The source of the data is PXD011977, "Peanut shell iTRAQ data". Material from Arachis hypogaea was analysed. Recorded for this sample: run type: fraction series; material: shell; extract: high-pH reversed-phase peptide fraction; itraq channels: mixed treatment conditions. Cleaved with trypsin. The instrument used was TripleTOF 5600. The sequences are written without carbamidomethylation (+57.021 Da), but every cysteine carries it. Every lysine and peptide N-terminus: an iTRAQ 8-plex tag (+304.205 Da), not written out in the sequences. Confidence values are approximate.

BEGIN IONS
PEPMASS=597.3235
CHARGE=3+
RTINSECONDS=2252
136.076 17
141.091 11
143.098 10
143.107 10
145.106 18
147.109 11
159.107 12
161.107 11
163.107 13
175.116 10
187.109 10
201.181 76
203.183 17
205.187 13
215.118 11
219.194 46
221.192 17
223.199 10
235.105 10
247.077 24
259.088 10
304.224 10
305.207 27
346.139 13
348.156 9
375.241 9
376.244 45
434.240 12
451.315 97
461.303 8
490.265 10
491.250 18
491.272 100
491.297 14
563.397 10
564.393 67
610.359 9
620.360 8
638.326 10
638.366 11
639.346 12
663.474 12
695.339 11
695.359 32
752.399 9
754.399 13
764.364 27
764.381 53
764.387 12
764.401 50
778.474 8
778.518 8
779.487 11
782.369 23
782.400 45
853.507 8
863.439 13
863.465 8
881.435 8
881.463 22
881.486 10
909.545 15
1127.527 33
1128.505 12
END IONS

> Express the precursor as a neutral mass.
1788.949 Da; that is (m/z − 1.00728) times 3.

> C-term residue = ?
Residue: lysine (K).

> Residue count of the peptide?
11 residues.

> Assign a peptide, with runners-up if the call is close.
ADFGSVMDVLK
Conf.: 99%

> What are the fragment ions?
* 451.315 = y1
* 564.393 = y2
* 663.474 = y3
* 909.545 = y5
* 376.244 = b1
* 491.272 = b2
* 695.359 = b4
* 782.400 = b5
* 881.463 = b6
* 1127.527 = b8
* 764.387 = b5-H2O
* 863.465 = b6-H2O
* 610.359 = a3
* 754.399 = a5
* 346.139 = internal VMD

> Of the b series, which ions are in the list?
b1, b2, b4, b5, b6 and b8.

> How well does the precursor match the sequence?
That is an error of -23.4 ppm, since the calculated m/z is 597.3375.

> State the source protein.
threonine synthase (Ahy_B08g094345, A0A444Y8N8), residues 498 to 508.